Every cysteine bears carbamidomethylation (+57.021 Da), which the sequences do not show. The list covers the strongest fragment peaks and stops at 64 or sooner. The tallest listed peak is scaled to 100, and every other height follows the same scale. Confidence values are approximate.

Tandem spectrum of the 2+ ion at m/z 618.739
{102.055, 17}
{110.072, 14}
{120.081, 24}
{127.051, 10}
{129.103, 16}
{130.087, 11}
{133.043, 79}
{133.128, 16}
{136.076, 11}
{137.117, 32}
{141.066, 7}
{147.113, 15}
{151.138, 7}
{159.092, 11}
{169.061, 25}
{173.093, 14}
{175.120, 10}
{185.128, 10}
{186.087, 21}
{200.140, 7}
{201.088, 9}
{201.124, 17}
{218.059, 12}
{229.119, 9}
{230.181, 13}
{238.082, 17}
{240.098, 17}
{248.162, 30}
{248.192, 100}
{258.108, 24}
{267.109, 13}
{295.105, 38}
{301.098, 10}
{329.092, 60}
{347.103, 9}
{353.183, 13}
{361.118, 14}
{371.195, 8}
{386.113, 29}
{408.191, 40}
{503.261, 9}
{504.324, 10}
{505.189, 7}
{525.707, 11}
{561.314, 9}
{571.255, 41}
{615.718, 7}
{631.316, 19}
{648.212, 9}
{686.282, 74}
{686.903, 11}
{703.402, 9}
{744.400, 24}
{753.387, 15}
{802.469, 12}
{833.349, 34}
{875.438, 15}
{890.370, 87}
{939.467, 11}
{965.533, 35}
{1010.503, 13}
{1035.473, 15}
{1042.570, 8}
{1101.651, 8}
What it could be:
1) EGCGFDYCTK (0.99)
Elemental formula: C51H73N13O19S2 | Intensity explained: 47% | Backbone bonds with an ion: 8 of 9 | Source protein: F-box only protein 5 (FBXO5, Q9UKT4) | Residues: 399-408 | Order not shown by the fragments: E1-G2
Ions assigned:
{102.055, 17} [a(1)]
{110.072, 14} [none]
{120.081, 24} [imm. F]
{127.051, 10} [none]
{129.103, 16} [y(1)-H2O]
{130.087, 11} [y(1)-NH3]
{133.043, 79} [imm. C(cam)]
{133.128, 16} [none]
{136.076, 11} [imm. Y]
{137.117, 32} [none]
{141.066, 7} [none]
{147.113, 15} [y(1)]
{151.138, 7} [none]
{159.092, 11} [none]
{169.061, 25} [b(2)-H2O]
{173.093, 14} [none]
{175.120, 10} [none]
{185.128, 10} [none]
{186.087, 21} [none]
{200.140, 7} [none]
{201.088, 9} [none]
{201.124, 17} [none]
{218.059, 12} [none]
{229.119, 9} [none]
{230.181, 13} [none]
{238.082, 17} [none]
{240.098, 17} [none]
{248.162, 30} [y(2)]
{248.192, 100} [none]
{258.108, 24} [none]
{267.109, 13} [none]
{295.105, 38} [none]
{301.098, 10} [none]
{329.092, 60} [b(3)-H2O]
{347.103, 9} [b(3)]
{353.183, 13} [none]
{361.118, 14} [none]
{371.195, 8} [none]
{386.113, 29} [b(4)-H2O]
{408.191, 40} [y(3)]
{503.261, 9} [none]
{504.324, 10} [none]
{505.189, 7} [none]
{525.707, 11} [y(8)++]
{561.314, 9} [none]
{571.255, 41} [y(4)]
{615.718, 7} [none]
{631.316, 19} [none]
{648.212, 9} [b(6)-H2O]
{686.282, 74} [y(5)]
{686.903, 11} [none]
{703.402, 9} [none]
{744.400, 24} [none]
{753.387, 15} [none]
{802.469, 12} [none]
{833.349, 34} [y(6)]
{875.438, 15} [none]
{890.370, 87} [y(7)]
{939.467, 11} [none]
{965.533, 35} [none]
{1010.503, 13} [none]
{1035.473, 15} [none]
{1042.570, 8} [none]
{1101.651, 8} [none]

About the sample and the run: The analysed material came from Homo sapiens. Sample conditions: extract: whole proteome; method: triplex SILAC (light/medium/heavy), basic reversed-phase fractionation, Q Exactive; silac mix: light DMSO, medium lenalidomide 1 uM, heavy lenalidomide 10 uM; fraction: 10. Proteolysis was carried out with trypsin. Peptides were fragmented with HCD.